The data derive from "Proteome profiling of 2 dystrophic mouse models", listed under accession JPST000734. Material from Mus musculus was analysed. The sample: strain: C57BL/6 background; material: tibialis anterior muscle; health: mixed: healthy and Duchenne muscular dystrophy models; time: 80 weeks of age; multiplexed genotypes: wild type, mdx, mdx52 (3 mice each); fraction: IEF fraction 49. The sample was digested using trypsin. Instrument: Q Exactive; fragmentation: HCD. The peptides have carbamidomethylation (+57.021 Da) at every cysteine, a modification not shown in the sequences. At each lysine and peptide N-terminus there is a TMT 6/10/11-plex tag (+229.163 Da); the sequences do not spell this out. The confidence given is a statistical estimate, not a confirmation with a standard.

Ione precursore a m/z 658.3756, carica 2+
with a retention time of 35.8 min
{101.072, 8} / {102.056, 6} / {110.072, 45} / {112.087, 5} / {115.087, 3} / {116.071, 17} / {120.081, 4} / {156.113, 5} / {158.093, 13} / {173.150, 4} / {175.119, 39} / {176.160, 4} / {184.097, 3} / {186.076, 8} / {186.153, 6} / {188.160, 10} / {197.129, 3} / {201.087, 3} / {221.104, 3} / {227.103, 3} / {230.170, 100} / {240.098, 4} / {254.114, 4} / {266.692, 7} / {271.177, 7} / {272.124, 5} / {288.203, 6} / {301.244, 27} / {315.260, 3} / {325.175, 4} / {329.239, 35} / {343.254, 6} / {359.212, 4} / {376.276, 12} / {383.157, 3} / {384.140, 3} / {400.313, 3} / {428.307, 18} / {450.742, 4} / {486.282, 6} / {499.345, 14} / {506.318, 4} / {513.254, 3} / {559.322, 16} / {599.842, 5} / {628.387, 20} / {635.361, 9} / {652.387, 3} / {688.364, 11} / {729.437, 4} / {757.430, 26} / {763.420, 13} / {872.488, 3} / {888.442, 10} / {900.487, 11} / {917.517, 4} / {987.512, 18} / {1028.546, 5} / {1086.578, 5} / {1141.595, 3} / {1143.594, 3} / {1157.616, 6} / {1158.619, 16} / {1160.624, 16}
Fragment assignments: y1 +R (175.119); y2 +L (288.203); y4 +E[Methyl]Q (559.322); y5 +E (688.364); y7 +AE (888.442); y8 +V (987.512); b1 +V (329.239); b2 +V (428.307); b3 +A (499.345); b4 +E (628.387); b5 +E (757.430); b6 +E[Methyl] (900.487); b7 +Q (1028.546); y1-NH3 (158.093); y2-NH3 (271.177); a1 (301.244); a2 (400.313); a5 (729.437); a6 (872.488); int. AE (201.087); int. E[Methyl]Q-H2O (254.114); int. E[Methyl]Q (272.124); immonium Q (101.072); immonium E (102.056); immonium R-NH3 (112.087); intact tag (230.170)
Hits:
1. VVAEEE[Methyl]QLR (high)
Modified residues: methylation on E6; Elemental formula: C54[13C]4H99N14[15N]O19; Precursor error: +1.5 ppm; Intensity explained: 61%; Bond coverage: 8 of 8; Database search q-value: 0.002; Organism: Mus musculus; Residues the ladder does not order: none